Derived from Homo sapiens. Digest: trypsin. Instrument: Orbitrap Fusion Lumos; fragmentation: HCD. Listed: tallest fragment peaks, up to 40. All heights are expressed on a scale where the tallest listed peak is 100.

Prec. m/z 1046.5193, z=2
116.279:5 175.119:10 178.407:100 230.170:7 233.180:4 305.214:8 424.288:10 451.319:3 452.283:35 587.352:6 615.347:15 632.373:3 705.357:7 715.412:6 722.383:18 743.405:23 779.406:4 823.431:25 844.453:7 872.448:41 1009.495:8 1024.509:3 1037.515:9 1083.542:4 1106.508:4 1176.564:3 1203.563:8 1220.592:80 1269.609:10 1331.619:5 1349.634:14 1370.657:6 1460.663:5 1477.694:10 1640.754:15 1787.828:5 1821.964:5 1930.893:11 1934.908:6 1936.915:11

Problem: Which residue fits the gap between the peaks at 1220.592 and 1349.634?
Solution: Gap: 129.042 | Match: glutamate (E) | Residue mass: 129.043

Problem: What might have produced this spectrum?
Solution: (+304.21)-FYQEPNGETPSSLYR (near certain)

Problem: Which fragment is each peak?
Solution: 1220.59 (y(11)), 872.45 (b(4)), 452.28 (b(1)), 823.43 (y(7)), 743.41 (b(3)), 722.38 (y(6)), 615.35 (b(2)), 1640.75 (y(14)), 1349.63 (y(12)), 1269.61 (b(8)), 175.12 (y(1)), 424.29 (a(1)), 1477.69 (y(13)), 1037.52 (prec-H2O^2+), 1009.50 (y(9)), 1203.56 (y(11)-NH3), 305.21 (whole tag), 705.36 (y(6)-NH3), 844.45 (a(4)), 1370.66 (b(9)), 715.41 (a(3)), 587.35 (a(2)), 1460.66 (y(13)-NH3), 1331.62 (y(12)-H2O), 1106.51 (y(10)-NH3), 1083.54 (b(6))

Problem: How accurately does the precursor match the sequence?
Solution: m/z calculated: 1046.5190. Resulting error: +0.3 ppm.

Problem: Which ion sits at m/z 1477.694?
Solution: The ion y(13) gives the peak at m/z 1477.694; it corresponds to the last 13 residues (QEPNGETPSSLYR), charge 1+.

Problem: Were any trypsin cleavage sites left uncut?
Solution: No, none.

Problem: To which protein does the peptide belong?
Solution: THO complex subunit 2 (THOC2, Q8NI27), residues 254 to 268.